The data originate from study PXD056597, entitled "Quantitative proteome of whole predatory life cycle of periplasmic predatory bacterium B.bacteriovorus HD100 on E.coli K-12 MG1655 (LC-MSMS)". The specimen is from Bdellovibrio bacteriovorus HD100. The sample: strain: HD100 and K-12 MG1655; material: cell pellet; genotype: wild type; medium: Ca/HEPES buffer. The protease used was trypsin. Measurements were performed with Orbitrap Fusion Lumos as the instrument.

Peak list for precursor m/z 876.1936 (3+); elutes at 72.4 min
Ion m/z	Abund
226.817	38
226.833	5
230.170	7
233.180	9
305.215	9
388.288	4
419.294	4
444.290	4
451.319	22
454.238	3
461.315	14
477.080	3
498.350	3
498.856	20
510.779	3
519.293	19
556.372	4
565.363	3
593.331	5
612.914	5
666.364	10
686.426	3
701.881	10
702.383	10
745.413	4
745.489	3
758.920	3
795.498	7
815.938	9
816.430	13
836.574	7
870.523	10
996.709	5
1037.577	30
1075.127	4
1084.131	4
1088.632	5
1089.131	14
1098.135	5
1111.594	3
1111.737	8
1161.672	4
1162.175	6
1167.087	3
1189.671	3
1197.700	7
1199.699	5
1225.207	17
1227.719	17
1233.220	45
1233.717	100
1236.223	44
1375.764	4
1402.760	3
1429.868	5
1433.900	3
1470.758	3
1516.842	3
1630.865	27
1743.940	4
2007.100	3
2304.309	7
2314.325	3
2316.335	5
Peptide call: [+304.2071]-RPQHVDFFALDLK[+304.2071]K[+304.2071]
ID confidence: 99%
Next best: none close
Modifications: a TMTpro tag on the N-terminus, a TMTpro tag on K13 and a TMTpro tag on K14; Formula: C104[13C]21H199N25[15N]6O29; Calculated monoisotopic mass: 2625.5577 Da; Explained intensity: 38%; Backbone bonds with an ion: 9 of 13; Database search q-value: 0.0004; Protein: Large ribosomal subunit protein bL25 (rplY, Q6MJR4); Neutral mass: 2625.559 Da; Residues the ladder does not order: P2-Q3, H4-D6
Peak assignments:
ion	m/z
b6	1037.58
b11	1630.87
y1	451.32
y3^2	498.86
b6^2	519.29
b1	461.32
b13^2 M+1	1089.13
p-NH3^3	870.52
b9^2 M+1	702.38
b9^2	701.88
b8^2	666.36
whole tag	305.22
b11^2	815.94
y4	1111.74
y8^2	795.50
b13^2	1088.63
y3	996.71
y5^2	612.91
y4^2	556.37
y13-NH3^2	1075.13
b12	1743.94
b9	1402.76
b6-NH3^2	510.78
b3	686.43